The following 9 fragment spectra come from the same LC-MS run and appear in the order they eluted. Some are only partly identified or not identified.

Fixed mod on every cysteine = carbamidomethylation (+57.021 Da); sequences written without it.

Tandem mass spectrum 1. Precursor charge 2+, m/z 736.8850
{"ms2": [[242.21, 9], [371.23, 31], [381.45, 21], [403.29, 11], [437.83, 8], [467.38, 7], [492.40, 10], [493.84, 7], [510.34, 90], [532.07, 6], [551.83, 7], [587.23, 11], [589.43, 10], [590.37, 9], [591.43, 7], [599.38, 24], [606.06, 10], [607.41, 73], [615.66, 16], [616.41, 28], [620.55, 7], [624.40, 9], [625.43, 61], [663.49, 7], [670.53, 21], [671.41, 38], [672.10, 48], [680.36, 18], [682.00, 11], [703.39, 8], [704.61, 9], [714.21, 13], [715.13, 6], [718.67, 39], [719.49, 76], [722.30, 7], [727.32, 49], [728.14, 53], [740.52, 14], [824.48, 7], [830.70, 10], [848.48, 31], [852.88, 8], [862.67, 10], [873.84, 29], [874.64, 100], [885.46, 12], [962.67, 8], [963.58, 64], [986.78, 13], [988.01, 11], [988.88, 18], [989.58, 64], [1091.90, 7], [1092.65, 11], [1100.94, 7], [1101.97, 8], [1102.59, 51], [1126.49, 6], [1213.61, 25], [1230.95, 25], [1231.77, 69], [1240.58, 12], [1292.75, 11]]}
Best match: no confident match

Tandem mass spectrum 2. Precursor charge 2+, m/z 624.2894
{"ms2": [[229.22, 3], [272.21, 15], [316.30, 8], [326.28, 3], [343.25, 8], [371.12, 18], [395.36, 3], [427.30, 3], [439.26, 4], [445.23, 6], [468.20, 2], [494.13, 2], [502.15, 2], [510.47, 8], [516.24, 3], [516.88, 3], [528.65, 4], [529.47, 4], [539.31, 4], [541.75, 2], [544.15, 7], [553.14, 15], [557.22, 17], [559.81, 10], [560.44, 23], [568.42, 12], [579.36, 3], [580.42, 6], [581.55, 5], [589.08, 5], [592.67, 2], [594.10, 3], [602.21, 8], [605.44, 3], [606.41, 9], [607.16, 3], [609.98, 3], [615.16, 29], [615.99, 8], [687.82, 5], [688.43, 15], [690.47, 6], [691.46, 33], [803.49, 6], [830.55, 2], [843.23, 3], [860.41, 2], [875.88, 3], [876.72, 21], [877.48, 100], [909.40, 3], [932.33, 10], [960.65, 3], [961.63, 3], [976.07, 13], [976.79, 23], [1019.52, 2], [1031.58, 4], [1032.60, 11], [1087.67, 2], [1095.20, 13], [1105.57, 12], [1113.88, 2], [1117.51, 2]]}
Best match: AAEVWMDEYK[Label:13C(6)] (99%)
Peak labels: 316.30 [y2], 445.23 [y3], 560.44 [y4], 691.46 [y5], 877.48 [y6], 976.79 [y7], 1105.57 [y8], 272.21 [b3], 371.12 [b4], 557.22 [b5], 688.43 [b6], 803.49 [b7], 932.33 [b8], 427.30 [y3-H2O], 860.41 [y6-NH3], 1087.67 [y8-H2O], 539.31 [b5-H2O], 343.25 [a4], 615.16 [parent-H2O^2]

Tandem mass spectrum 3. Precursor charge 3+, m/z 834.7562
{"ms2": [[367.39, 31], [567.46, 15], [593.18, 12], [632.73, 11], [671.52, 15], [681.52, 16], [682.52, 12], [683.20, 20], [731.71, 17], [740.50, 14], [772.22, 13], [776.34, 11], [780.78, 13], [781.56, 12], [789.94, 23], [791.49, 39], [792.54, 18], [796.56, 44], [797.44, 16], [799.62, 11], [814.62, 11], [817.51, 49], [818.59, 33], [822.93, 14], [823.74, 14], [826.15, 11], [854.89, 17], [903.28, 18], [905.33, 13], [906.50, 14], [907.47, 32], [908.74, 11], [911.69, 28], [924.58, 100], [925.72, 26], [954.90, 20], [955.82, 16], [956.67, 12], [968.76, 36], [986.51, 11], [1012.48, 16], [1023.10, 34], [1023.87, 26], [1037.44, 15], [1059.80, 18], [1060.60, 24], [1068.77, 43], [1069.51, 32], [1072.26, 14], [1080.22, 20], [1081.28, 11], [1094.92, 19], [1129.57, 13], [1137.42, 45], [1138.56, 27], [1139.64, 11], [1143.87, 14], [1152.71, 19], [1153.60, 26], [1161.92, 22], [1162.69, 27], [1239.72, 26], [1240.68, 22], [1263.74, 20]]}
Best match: TEIDK[Label:13C(6)]PSQMQVTDVQDNSISVR[Label:13C(6)] (99%)
Peak labels: 367.39 [y3], 567.46 [y5], 681.52 [y6], 796.56 [y7], 924.58 [y8], 1239.72 [y11], 799.62 [y14^2], 1080.22 [y19^2], 1263.74 [b11], 632.73 [b11^2], 683.20 [b12^2], 740.50 [b13^2], 789.94 [b14^2], 911.69 [b16^2], 968.76 [b17^2], 1068.77 [b19^2], 1161.92 [b21^2], 1059.80 [b19-H2O^2], 797.44 [y7 13C], 925.72 [y8 13C], 1240.68 [y11 13C]

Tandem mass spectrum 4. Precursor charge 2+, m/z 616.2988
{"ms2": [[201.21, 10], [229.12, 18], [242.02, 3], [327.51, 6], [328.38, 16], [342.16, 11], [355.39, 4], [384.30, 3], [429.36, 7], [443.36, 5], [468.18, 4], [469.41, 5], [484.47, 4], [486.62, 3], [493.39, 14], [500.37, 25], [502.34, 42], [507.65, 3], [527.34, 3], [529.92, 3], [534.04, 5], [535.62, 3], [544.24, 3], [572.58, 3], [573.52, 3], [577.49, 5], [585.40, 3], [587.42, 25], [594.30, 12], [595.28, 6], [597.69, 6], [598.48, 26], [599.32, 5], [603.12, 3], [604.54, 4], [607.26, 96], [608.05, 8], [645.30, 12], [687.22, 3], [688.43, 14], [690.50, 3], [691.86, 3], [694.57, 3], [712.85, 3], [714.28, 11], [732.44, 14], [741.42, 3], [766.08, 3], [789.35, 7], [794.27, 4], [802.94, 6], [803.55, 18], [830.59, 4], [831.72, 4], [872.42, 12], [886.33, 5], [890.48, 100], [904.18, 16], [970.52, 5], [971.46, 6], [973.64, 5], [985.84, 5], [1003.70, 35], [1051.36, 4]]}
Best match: DIISDTSGDFR[Label:13C(6)] (99%)
Peak labels: 328.38 [y2], 443.36 [y3], 500.37 [y4], 587.42 [y5], 688.43 [y6], 803.55 [y7], 890.48 [y8], 1003.70 [y9], 502.34 [y9^2], 229.12 [b2], 342.16 [b3], 429.36 [b4], 544.24 [b5], 645.30 [b6], 732.44 [b7], 789.35 [b8], 872.42 [y8-H2O], 493.39 [y9-H2O^2], 714.28 [b7-H2O], 201.21 [a2], 607.26 [parent-H2O^2]

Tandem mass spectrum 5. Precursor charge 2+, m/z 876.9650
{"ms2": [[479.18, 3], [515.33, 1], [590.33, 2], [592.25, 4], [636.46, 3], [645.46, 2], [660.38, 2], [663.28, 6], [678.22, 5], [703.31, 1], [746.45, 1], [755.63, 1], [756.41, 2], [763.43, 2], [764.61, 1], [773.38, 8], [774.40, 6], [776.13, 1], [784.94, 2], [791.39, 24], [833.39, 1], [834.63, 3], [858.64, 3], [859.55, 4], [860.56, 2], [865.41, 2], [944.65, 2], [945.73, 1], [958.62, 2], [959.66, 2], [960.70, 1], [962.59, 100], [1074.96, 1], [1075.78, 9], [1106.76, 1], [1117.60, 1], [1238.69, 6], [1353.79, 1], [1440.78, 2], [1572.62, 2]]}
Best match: IAQSDYIPTQQDVLR[Label:13C(6)] (99%)
Peak labels: 636.46 [y5], 962.59 [y8], 1075.78 [y9], 1238.69 [y10], 1440.78 [y12], 678.22 [b6], 791.39 [b7], 773.38 [b7-H2O]

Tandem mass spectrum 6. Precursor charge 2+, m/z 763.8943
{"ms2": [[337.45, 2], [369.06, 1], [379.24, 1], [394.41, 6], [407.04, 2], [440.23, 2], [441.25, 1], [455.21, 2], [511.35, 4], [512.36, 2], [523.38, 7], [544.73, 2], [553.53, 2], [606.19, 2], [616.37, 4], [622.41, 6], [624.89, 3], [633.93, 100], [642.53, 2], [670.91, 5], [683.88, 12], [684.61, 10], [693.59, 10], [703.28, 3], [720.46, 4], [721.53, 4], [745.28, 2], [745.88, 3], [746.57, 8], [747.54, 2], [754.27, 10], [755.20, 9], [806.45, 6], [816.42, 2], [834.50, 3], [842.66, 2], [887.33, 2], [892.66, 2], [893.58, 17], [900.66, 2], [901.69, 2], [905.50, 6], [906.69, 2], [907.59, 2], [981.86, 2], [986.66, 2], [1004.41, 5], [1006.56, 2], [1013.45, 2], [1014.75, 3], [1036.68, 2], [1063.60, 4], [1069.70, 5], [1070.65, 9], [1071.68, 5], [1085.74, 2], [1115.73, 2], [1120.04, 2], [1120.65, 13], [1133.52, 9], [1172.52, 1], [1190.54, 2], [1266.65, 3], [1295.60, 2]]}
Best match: DAGYGGISLAVEGPSK[Label:13C(6)] (99%)
Peak labels: 394.41 [y4], 523.38 [y5], 622.41 [y6], 693.59 [y7], 893.58 [y9], 1006.56 [y10], 1063.60 [y11], 1120.65 [y12], 642.53 [y13^2], 670.91 [y14^2], 407.04 [b4], 721.53 [b8], 834.50 [b9], 905.50 [b10], 1004.41 [b11], 1133.52 [b12], 1190.54 [b13], 1266.65 [y13-NH3], 616.37 [b7-H2O], 703.28 [b8-H2O], 816.42 [b9-H2O], 906.69 [b10 13C]

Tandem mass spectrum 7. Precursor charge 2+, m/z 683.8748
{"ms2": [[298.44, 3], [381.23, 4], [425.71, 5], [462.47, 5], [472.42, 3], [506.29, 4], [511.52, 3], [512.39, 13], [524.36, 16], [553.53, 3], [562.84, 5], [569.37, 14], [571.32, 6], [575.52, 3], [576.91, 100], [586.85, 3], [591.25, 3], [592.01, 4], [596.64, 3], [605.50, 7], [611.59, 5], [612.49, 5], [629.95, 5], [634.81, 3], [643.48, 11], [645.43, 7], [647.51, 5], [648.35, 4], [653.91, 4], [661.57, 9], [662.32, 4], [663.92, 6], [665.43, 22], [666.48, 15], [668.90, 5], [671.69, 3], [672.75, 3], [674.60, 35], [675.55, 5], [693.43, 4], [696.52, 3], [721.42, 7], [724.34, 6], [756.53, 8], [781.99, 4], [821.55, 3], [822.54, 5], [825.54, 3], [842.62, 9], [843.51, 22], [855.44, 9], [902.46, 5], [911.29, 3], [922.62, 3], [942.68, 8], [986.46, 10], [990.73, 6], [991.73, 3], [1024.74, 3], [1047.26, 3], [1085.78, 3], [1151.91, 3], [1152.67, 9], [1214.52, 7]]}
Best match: VDPLVSLMMVEK[Label:13C(6)] (99%)
Peak labels: 381.23 [y3], 512.39 [y4], 643.48 [y5], 756.53 [y6], 843.51 [y7], 942.68 [y8], 1152.67 [y10], 576.91 [y10^2], 524.36 [b5], 611.59 [b6], 724.34 [b7], 855.44 [b8], 986.46 [b9], 1085.78 [b10], 1214.52 [b11], 825.54 [y7-H2O], 506.29 [b5-H2O], 696.52 [a7], 674.60 [parent-H2O^2]

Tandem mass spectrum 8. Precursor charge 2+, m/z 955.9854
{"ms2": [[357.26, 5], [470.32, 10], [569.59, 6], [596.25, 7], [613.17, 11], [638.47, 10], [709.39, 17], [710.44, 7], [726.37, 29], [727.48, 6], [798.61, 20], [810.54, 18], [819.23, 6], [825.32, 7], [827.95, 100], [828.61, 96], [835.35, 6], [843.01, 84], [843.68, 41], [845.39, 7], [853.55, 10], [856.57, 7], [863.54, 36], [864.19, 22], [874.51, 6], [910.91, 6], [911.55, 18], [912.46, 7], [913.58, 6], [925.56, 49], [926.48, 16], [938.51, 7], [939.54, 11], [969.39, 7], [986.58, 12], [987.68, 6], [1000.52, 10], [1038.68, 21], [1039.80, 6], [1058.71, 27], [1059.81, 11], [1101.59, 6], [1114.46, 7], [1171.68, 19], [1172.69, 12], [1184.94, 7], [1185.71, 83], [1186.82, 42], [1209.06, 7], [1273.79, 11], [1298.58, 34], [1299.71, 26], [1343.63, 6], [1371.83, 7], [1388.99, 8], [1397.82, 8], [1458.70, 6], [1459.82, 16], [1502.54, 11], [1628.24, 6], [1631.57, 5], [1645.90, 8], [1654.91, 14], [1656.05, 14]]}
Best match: ANAPCVIFIDELDSVGGK[Label:13C(6)] (99%)
Peak labels: 810.54 [y8], 925.56 [y9], 1038.68 [y10], 1185.71 [y11], 1298.58 [y12], 1397.82 [y13], 1654.91 [y15], 827.95 [y15^2], 863.54 [y16^2], 726.37 [b7], 986.58 [b9], 1101.59 [b10], 1343.63 [b12], 1458.70 [b13], 911.55 [y17-H2O^2], 596.25 [b6-NH3], 709.39 [b7-NH3], 856.57 [b8-NH3], 845.39 [a8], 710.44 [b7-NH3 13C], 727.48 [b7 13C], 926.48 [y9 13C], 987.68 [b9 13C], 1039.80 [y10 13C], 1186.82 [y11 13C], 1299.71 [y12 13C], 1656.05 [y15 13C]

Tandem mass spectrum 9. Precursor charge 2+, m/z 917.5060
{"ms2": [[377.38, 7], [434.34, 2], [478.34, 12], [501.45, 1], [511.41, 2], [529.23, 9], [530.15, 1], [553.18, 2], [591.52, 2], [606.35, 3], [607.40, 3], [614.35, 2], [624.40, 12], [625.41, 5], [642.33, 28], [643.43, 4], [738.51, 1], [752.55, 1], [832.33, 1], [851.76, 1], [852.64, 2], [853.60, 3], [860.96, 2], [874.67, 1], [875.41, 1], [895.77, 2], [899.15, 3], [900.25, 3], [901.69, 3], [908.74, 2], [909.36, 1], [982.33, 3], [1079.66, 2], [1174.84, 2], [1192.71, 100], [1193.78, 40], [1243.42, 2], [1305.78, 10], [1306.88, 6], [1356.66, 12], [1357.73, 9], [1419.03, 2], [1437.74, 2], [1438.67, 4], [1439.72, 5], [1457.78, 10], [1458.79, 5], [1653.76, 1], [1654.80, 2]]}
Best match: ASQELIPIEDFITPVR[Label:13C(6)] (99%)
Peak labels: 377.38 [y3], 478.34 [y4], 591.52 [y5], 738.51 [y6], 853.60 [y7], 1192.71 [y10], 1305.78 [y11], 529.23 [b5], 642.33 [b6], 852.64 [b8], 1356.66 [b12], 1457.78 [b13], 511.41 [b5-H2O], 624.40 [b6-H2O], 1439.72 [b13-H2O], 614.35 [a6], 530.15 [b5 13C], 643.43 [b6 13C], 1193.78 [y10 13C], 1306.88 [y11 13C], 1357.73 [b12 13C], 1458.79 [b13 13C]

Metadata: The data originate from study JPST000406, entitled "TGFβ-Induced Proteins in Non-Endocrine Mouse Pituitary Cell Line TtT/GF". Source organism: Mus musculus. Conditions of this sample: strain: TtT/GF; material: cultured cells; silac mix: vehicle (light) and SB431542 TGFβ receptor I inhibitor (heavy); fraction: fraction 3. The digest was prepared with trypsin. MS/MS acquired on LTQ Orbitrap. The fragment scans are low resolution (about ±0.5 m/z).